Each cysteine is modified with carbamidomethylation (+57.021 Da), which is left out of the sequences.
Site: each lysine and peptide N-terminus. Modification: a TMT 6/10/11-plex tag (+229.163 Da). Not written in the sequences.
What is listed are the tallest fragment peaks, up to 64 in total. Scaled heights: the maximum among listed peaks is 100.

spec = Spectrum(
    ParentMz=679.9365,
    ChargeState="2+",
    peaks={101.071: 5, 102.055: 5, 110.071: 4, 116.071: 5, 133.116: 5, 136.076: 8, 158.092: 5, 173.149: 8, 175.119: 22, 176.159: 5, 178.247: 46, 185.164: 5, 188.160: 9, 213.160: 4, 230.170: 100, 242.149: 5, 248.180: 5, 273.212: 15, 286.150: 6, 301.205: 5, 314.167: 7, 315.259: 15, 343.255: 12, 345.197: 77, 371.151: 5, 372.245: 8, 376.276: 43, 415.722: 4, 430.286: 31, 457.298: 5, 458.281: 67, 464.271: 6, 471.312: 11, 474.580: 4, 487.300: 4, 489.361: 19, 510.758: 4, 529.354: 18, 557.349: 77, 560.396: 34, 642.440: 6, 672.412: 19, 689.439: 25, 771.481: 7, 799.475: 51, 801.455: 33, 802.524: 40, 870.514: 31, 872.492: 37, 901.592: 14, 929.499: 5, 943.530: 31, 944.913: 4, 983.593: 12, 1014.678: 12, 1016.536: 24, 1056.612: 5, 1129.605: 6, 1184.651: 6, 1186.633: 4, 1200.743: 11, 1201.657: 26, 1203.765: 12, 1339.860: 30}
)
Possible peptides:
1. DLVIEALK (confidence 99%)
Modifications: only the fixed ones | Elemental formula: C57[13C]8H113N11[15N]2O17 | Calculated mass: 1357.8586 Da | Precursor error: -0.1 ppm | Matched intensity: 59% | Cleavages seen: 7 of 7 | Species: Homo sapiens | Precursor neutral mass: 1357.858 Da | Order not shown by the fragments: none
Fragment assignments: y1 = 376.276; y2 = 489.361; y3 = 560.396; y4 = 689.439; y5 = 802.524; y6 = 901.592; y7 = 1014.678; b1 = 345.197; b2 = 458.281; b3 = 557.349; b5 = 799.475; b6 = 870.514; b7 = 983.593; y4-NH3 = 672.412; a2 = 430.286; a3 = 529.354; a5 = 771.481; internal-LV-CO = 185.164; internal-LV = 213.160; imm E = 102.055; cleaved tag = 230.170

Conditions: The material is from Homo sapiens. Conditions of this sample: material: secretome (cell culture supernatant). The sample was digested using trypsin. The peptides were measured on Q Exactive.